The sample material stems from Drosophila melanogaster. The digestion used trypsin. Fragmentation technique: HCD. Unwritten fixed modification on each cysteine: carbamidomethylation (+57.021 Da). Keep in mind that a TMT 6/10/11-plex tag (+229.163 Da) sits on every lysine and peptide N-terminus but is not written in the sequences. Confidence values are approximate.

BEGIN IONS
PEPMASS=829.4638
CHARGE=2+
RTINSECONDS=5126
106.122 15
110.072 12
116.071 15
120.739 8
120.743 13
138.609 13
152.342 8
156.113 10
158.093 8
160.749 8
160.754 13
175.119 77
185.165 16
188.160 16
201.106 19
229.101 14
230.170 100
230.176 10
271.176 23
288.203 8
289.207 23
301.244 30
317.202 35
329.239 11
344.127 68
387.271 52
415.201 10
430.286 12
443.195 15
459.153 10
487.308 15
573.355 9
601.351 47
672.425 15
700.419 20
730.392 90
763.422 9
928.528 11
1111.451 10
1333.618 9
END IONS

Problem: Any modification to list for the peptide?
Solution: No modification to report.

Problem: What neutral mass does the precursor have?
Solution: 1656.913 Da, obtained as 2 × (m/z − 1.00728).

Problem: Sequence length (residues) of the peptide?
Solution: 13 residues in total.

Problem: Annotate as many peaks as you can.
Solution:
175.119	y1 +R
288.203	y2 +I
387.271	y3 +V
730.392	y6 +PMD
317.202	b1 +S
430.286	b2 +L
487.308	b3 +G
601.351	b4 +N
700.419	b5 +V
928.528	b7 +ID
158.093	y1-17
271.176	y2-17
289.207	a1
573.355	a4
672.425	a5
201.106	internal PM-28
229.101	internal PM
344.127	internal DPM
443.195	internal PMDV
459.153	internal DPMD
230.170	whole tag

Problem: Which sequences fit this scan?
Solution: SLGNVIDPMDVIR (confidence 99%)

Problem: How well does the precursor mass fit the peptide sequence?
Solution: We calculate m/z 829.4609, so the error is +3.5 ppm.

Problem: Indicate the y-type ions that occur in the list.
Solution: y1, y2, y3 and y6.

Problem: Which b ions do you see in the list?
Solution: b1, b2, b3, b4, b5 and b7.